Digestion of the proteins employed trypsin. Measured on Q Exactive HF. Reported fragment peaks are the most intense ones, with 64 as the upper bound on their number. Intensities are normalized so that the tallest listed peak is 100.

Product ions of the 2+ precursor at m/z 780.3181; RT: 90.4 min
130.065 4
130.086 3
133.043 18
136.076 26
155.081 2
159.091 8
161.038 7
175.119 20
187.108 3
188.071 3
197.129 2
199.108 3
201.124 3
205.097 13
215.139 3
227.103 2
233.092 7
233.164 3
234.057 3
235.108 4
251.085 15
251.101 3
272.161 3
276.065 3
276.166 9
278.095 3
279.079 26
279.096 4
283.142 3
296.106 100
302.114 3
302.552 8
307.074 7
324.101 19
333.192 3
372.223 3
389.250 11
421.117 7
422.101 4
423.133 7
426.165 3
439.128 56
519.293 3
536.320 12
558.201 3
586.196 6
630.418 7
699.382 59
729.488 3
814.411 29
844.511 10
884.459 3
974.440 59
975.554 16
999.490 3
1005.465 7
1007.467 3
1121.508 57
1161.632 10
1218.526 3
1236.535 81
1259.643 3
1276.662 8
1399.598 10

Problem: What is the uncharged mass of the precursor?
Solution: A neutral mass of 1558.622 Da follows from (m/z − 1.00728) × 2.

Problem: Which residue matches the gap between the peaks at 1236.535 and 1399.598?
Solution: The peaks are 163.063 apart, matching tyrosine (Y) with residue mass 163.063.

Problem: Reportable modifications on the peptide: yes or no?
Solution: Yes. Modification(s): carbamidomethylation on C1 and carbamidomethylation on C5.

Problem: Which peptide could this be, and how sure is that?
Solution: C[+57.0215]YDFC[+57.0215]DYFLTR
Estimated confidence: secure

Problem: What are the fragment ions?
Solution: 296.106 -> a2+, 1236.535 -> y9+, 974.440 -> y7+, 699.382 -> y5+, 1121.508 -> y8+, 439.128 -> b3+, 814.411 -> y6+, 136.076 -> immonium Y, 175.119 -> y1+, 324.101 -> b2+, 133.043 -> a1+, 536.320 -> y4+, 389.250 -> y3+, 1399.598 -> y10+, 276.166 -> y2+, 423.133 -> internal-DFC[+57.0215], 421.117 -> b3-H2O+, 586.196 -> b4+, 279.096 -> internal-YD, 426.165 -> internal-YDF, 251.101 -> internal-YD-CO, 1218.526 -> y9-H2O+, 558.201 -> a4+, 372.223 -> y3-NH3+, 215.139 -> internal-LT, 276.065 -> internal-C[+57.0215]D, 519.293 -> y4-NH3+, 197.129 -> internal-LT-H2O

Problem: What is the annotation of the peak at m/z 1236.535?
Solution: The peak at m/z 1236.535 belongs to y9+, i.e. the last 9 residues (DFCDYFLTR), charge 1+.

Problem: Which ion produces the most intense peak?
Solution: m/z 296.106, ion a2+, the first 2 residues (CY), charge 1+, minus CO.

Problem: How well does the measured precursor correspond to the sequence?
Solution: Referenced to the computed m/z of 780.3183, the error is -0.3 ppm.